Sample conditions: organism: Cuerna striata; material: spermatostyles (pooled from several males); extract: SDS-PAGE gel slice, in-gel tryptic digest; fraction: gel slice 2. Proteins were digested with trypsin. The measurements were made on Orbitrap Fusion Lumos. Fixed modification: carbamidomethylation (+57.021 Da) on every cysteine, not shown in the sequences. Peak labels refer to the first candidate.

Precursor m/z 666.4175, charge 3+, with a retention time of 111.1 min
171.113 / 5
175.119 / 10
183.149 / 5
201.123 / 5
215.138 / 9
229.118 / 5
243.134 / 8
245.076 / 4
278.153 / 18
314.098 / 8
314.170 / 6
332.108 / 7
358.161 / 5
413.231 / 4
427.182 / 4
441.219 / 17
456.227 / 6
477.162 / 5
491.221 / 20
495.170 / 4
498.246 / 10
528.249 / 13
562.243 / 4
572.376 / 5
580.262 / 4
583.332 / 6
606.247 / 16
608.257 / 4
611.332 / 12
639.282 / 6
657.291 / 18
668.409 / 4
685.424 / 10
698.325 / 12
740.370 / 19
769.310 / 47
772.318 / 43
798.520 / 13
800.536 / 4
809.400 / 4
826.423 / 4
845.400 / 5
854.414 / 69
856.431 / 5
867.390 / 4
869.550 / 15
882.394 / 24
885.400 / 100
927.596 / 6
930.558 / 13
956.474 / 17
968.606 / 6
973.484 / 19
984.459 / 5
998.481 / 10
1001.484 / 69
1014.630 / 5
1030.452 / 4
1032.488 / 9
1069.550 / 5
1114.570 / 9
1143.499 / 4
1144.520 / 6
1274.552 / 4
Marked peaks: 869.550 (b9) | 930.558 (y10) | 798.520 (b8) | 685.424 (b7) | 968.606 (b10) | 201.123 (y2-NH3) | 572.376 (y6) | 668.409 (b7-NH3)
Best match: KLVTAATIAVVGTTVAVIAAK
Confidence: highly likely, 90%
Could also be: none
Monoisotopic mass: 1996.2296 Da
Error: +0.5 ppm
Share of listed intensity explained: 9%
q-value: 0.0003
From protein: Mitofilin (g.31313, A0A1B6FMU5)
Looks chimeric with: GVFHGIENFILDESYMK, charge 3, m/z 666.99; its peaks: 278.153 (y2) | 441.219 (y3) | 498.246 (b5) | 528.249 (y4) | 611.332 (b6) | 657.291 (y5) | 740.370 (b7) | 772.318 (y6) | 854.414 (b8) | 885.400 (y7) | 998.481 (y8) | 1001.484 (b9) | 1114.570 (b10)